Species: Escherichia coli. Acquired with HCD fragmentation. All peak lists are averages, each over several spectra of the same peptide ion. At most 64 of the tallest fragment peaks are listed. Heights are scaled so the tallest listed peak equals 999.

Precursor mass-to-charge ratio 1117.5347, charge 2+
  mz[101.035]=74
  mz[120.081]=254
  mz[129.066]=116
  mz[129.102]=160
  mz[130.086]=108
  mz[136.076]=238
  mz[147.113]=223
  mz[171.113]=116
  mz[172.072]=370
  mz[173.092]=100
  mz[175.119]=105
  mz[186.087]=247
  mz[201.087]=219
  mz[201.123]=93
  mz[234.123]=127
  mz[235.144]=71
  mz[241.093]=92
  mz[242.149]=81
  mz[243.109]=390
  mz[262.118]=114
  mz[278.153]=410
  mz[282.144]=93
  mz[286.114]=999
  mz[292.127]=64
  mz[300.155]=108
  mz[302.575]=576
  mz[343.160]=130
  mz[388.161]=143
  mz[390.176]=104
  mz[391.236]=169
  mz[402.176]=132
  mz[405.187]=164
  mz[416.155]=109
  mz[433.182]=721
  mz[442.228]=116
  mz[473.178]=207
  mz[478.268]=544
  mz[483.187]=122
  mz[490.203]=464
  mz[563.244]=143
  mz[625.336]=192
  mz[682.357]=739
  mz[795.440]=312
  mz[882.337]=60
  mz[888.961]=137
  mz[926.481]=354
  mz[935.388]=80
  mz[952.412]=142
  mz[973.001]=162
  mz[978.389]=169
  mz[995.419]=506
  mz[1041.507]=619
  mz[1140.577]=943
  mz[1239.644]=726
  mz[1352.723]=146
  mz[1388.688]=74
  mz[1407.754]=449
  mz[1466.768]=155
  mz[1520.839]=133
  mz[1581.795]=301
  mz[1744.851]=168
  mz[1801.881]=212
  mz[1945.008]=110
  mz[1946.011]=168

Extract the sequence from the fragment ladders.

The precursor at m/z 1117.5347 with charge 2+ has a neutral mass of 2233.055 Da.

y series, read from the C-terminus, starting from water plus a proton (19.018):
y1 147.113: +128.095 = K
y2 278.153: +131.040 = M
y3 391.236: +113.083 = L/I
y4 478.268: +87.032 = S
y5 625.336: +147.068 = F
y6 682.357: +57.021 = G
y7 795.440: +113.083 = L/I
y8 926.481: +131.041 = M
y9 1041.507: +115.026 = D
y10 1140.577: +99.070 = V
y11 1239.644: +99.067 = V
y12 1352.723: +113.079 = L/I
y13 1466.768: +114.045 = N
y14 1581.795: +115.027 = D
y15 1744.851: +163.056 = Y
y16 1801.881: +57.030 = G
From the final y ion to the full peptide (MH+): 432.18 = residues not identified by this step

b-ion ladder, read starting at the N-terminus, from a single proton (1.007):
b1 101.035: +100.028 = G with the terminal +43.01
b2 172.072: +71.037 = A
b3 286.114: +114.042 = N
b4 433.182: +147.068 = F
b5 490.203: +57.021 = G
b 882.337: +392.134 = residues not identified by this step
b 995.419: +113.082 = L/I

It matches (carb)-GANFGYDNLVVDMLGFSIMK, which is 2233.055 Da by calculation. Telling L from I takes more than these masses.

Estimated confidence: near certain
Peaks accounted for:
b1: 101.035
imm F: 120.081
y1-H2O: 129.102
y1-NH3: 130.086
imm Y: 136.076
y1: 147.113
internal LG: 171.113
b2: 172.072
internal AN: 186.087
internal SI: 201.123
internal NF-CO: 234.123
internal NF: 262.118
y2: 278.153
b3: 286.114
internal GFS: 292.127
internal DNL: 343.160
internal ANFG: 390.176
y3: 391.236
a4: 405.187
b4-NH3: 416.155
b4: 433.182
internal DNLV: 442.228
b5-NH3: 473.178
y4: 478.268
internal FGYD: 483.187
b5: 490.203
y5: 625.336
y6: 682.357
y7: 795.440
b8: 882.337
y8: 926.481
b9-NH3: 978.389
b9: 995.419
y9: 1041.507
y10: 1140.577
y11: 1239.644
y12: 1352.723
y13: 1466.768
y14: 1581.795
y15: 1744.851
y16: 1801.881